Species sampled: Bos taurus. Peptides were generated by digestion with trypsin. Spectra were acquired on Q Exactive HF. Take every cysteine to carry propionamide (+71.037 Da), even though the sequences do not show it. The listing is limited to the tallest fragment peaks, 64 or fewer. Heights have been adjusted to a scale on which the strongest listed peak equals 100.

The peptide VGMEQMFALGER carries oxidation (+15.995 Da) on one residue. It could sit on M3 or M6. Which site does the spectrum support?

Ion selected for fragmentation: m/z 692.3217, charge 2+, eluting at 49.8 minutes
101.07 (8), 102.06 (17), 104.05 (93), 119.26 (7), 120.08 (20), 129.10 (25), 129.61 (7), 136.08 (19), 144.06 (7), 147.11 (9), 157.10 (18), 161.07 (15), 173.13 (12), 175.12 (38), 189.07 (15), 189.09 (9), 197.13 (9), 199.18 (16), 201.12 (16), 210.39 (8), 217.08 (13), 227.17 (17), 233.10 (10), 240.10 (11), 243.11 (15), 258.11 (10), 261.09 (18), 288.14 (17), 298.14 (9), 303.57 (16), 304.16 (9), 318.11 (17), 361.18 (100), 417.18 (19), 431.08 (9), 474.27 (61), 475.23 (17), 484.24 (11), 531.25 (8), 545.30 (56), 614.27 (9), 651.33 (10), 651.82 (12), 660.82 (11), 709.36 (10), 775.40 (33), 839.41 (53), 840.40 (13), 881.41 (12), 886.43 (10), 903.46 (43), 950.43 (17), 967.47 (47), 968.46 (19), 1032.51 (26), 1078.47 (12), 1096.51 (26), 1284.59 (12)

The signal assigned to y7 at 839.41, y8 at 967.47 and y9 at 1096.51 is compatible with M6 and not with M3. M6 is the site: VGMEQM[Oxidation]FALGER.

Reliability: secure, 99%
Assigned peaks: y3 361.18, immonium M 104.05, y4 474.27, y5 545.30, y7 839.41, y8 967.47, y1 175.12, y7-CH4SO 775.40, y9 1096.51, y9-CH4SO 1032.51, a2 129.10, immonium F 120.08, b4 417.18, int(ME) 261.09, b2 157.10, immonium E 102.06, y8-NH3 950.43, y8-H2O 2+ 475.23, int(GME) 318.11, b3 288.14, int(GM-CO) 161.07, int(GM) 189.07, int(EQ-H2O) 240.10, y8 2+ 484.24, int(EQ) 258.11, int(ME-CO) 233.10, y10 2+ 614.27, y2 304.16, immonium Q 101.07